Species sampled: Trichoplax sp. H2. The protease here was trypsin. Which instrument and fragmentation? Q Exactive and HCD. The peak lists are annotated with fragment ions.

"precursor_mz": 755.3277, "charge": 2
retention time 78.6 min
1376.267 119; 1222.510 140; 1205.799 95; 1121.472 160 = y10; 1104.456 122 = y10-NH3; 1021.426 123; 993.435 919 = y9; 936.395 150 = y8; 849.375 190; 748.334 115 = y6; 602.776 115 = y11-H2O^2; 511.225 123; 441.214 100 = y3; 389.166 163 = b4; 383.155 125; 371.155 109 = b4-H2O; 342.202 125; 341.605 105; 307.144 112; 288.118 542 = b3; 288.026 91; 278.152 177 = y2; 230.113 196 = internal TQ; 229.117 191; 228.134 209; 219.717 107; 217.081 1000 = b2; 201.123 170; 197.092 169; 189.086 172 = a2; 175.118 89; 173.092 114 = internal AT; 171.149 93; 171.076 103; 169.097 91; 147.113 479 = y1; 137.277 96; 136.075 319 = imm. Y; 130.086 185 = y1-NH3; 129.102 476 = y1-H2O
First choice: TDATQGSTSGYYMK
Probability correct: 0.99
Other contenders: none close
PTMs: none; Precursor mass error: -3.0 ppm; Intensity explained: 68%; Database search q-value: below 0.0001; Source protein: MAM and LDL-receptor class A domain-containing protein 1 (TRIADDRAFT_59472, B3S5T8); Protein positions: 4835-4848; Residues the ladder does not order: T1-D2, S7-T8, S9-Y11